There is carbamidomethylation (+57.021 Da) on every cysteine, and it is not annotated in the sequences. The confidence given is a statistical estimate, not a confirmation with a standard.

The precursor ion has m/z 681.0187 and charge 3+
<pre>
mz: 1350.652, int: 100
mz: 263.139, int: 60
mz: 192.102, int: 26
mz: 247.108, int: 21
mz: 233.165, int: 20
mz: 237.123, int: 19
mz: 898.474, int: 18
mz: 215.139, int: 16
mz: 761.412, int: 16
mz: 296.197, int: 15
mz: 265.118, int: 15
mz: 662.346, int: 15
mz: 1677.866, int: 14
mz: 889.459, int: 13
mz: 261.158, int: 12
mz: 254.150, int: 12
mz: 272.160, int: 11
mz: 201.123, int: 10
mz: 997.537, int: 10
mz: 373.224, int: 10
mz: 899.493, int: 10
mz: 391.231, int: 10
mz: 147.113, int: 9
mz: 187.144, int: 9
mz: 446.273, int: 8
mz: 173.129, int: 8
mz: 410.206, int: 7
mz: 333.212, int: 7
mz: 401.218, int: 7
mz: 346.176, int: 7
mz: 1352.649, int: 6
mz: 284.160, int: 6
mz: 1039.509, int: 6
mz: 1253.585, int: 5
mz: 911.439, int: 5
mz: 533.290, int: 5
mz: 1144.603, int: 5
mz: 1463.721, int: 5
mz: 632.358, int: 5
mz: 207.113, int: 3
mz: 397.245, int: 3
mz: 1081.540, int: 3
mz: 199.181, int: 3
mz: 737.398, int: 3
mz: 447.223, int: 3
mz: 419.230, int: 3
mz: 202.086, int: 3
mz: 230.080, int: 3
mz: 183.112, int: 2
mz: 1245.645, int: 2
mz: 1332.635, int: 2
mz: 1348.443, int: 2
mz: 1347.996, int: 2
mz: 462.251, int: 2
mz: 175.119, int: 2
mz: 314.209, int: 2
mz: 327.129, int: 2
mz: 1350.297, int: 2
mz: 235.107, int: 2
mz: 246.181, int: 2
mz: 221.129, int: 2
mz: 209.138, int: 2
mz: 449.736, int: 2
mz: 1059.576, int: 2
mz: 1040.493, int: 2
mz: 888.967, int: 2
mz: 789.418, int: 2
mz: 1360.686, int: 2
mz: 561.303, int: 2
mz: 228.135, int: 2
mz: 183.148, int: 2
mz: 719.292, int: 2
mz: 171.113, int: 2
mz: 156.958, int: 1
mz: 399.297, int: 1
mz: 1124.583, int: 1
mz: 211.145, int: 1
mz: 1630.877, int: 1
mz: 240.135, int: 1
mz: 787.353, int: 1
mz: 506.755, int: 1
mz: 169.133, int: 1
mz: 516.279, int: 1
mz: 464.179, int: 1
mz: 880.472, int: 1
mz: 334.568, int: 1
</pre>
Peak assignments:
y1 +K	147.113
y2 +V	246.181
y3 +S	333.212
y4 +E	462.251
y5 +A	533.290
y6 +V	632.358
y7 +E	761.412
y9 +GA	889.459
y11 +GI	1059.576
y13 +GD(na)	1253.585
y14 +P	1350.652
y15 +I	1463.721
y17 +TL	1677.866
y18^2+ +V	888.967
b2 +YT	265.118
b10	1039.509
y14-18	1332.635
y18-17^2+	880.472
b2-18	247.108
b3-18	346.176
b4-18	447.223
a2	237.123
int(GIG)	228.135
int(VTL-18)	296.197
int(VTL)	314.209
Top hit: YTVTLIPGDGIGAEVAESVK + a sodium ion in place of a proton (+21.982 Da) (site open)
Conf.: 0.90
Organism: Verticillium dahliae | Observed mass: 2040.034 Da

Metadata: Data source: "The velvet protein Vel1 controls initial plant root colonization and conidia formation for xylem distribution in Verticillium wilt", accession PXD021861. Sample from Verticillium dahliae JR2. The sample: strain: JR2; material: mycelium; medium: potato dextrose medium; time: 72 h growth; extract: GFP-Trap affinity pull-down. Digestion: trypsin. Acquisition instrument: Q Exactive HF. Processing: isotope clusters collapsed and converted to charge 1; other peaks left as measured.